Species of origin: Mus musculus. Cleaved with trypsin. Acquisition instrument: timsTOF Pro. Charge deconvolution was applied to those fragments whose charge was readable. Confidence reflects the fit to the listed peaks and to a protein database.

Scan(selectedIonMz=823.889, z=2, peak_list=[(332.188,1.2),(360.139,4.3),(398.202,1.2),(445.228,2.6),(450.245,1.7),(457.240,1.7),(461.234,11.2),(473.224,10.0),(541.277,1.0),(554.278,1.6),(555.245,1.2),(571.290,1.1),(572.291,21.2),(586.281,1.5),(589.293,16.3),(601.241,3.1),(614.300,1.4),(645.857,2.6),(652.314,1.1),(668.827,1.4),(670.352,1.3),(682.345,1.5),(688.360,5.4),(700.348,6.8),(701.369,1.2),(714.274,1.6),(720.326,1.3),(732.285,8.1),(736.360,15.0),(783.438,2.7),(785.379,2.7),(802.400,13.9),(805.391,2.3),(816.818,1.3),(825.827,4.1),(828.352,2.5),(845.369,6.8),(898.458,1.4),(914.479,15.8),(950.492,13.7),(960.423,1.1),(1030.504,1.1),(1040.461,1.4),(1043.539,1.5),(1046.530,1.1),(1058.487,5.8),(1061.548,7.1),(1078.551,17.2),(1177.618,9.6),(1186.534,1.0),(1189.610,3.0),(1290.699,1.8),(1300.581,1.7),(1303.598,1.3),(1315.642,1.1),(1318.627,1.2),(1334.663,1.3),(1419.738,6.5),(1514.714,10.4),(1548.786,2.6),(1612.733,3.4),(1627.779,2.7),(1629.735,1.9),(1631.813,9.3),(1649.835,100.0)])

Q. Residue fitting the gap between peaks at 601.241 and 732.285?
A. The observed gap, 131.044, agrees with the residue mass of methionine (M), 131.040.

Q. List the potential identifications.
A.
  EVDEQMLNVQNK(hib)N	fairly high

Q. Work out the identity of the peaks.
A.
y3 461.23
y4 589.29
y5 688.36
y6 802.40
y8 1046.53
y10²⁺ 652.31
b5 601.24
b6 732.29
b7 845.37
b9 1058.49
b10 1186.53
b11 1300.58
b12 1514.71
y6-NH3 785.38
y7-NH3 898.46
b6-H2O 714.27
b7-NH3 828.35
b9-H2O 1040.46
int QNK(hib) 457.24

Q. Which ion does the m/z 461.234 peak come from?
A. At m/z 461.234: y3, corresponding to the last 3 residues (NKN), charge 1+.